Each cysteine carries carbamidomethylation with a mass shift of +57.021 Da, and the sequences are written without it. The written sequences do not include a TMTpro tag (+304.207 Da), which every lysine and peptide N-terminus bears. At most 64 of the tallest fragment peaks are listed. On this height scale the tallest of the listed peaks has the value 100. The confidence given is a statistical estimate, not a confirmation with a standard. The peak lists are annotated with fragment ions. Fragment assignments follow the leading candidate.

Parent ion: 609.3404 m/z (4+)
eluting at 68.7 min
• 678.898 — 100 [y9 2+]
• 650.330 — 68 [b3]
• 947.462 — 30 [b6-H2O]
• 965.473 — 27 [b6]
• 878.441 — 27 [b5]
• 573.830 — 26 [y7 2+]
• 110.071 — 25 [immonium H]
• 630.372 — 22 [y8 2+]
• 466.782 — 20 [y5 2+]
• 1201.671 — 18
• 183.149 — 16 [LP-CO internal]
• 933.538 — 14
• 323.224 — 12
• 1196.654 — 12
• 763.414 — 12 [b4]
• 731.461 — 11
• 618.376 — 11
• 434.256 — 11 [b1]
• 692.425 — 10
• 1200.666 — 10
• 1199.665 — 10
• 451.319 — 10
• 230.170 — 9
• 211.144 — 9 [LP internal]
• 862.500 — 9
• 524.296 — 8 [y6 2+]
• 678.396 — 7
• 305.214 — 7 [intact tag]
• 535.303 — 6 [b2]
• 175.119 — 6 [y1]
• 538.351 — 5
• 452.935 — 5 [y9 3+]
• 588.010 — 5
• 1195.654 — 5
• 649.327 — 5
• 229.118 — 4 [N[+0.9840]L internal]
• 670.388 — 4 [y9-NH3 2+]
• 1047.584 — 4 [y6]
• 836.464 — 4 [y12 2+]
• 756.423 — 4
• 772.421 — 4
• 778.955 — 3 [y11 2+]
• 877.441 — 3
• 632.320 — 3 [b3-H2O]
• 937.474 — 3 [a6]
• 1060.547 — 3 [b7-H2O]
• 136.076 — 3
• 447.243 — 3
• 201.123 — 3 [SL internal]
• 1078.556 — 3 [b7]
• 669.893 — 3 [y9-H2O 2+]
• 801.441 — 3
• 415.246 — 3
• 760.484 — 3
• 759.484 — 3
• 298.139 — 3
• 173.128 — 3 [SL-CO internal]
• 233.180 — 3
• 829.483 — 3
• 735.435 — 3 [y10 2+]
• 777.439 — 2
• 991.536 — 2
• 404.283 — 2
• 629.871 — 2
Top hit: ETN[+0.9840]LDSLPLVDTHSKR
Reliability: almost certain
Mods: deamidation on N3 | Formula: C93[13C]14H178N24[15N]4O35 | Backbone bonds with an ion: 12 of 15 | Source protein: Vimentin (VIM, P08670) | Location: 425-440 | Taxon: Homo sapiens | Observed mass: 2433.332 Da

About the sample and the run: Material from Homo sapiens was analysed. The digestion used trypsin. Instrument: Orbitrap Exploris 480 (fragmentation by HCD).